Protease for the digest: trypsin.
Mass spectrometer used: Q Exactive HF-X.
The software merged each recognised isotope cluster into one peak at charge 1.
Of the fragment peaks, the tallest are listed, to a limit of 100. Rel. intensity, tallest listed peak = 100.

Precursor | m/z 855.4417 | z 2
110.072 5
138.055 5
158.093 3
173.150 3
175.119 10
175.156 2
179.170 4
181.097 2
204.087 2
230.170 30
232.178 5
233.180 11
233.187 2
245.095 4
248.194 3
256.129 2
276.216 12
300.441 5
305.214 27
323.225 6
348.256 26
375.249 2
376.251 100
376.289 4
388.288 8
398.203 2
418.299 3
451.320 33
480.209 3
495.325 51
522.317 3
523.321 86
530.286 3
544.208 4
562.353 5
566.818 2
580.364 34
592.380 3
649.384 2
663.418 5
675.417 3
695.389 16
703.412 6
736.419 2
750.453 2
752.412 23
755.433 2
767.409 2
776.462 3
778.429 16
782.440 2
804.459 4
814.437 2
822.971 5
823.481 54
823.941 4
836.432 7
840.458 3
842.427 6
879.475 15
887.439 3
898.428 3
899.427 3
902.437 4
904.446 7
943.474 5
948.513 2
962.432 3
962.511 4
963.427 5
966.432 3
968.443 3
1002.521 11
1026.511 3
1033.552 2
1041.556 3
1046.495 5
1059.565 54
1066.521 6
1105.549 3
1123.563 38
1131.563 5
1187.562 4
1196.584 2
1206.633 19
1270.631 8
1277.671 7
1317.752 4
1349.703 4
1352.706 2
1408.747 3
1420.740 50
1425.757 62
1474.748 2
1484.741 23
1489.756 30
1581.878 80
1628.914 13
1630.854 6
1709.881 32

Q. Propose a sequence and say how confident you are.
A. {"[TMTpro]-AFPM[Oxidation]TM[Oxidation]DEK[TMTpro]": 0.99}

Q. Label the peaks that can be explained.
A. 305.214: cleaved tag, 348.256: a1, 376.251: b1, 451.320: y1, 495.325: a2, 523.321: b2, 562.353: y2-H2O, 580.364: y2, 592.380: a3, 695.389: y3, 703.412: b4-CH4SO, 767.409: b4, 778.429: y4-CH4SO, 804.459: b5-CH4SO, 842.427: y4, 879.475: y5-CH4SO, 943.474: y5, 1026.511: y6-CH4SO, 1066.521: b7-CH4SO, 1123.563: y7-CH4SO, 1187.562: y7, 1270.631: y8-CH4SO, 1709.881: prec

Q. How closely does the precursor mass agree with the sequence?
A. The mass error is +1.6 ppm, as the calculated m/z is 855.4403.

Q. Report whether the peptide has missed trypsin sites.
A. No.

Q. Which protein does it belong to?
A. Cullin-3 (CUL3, Q13618), residues 20 to 28.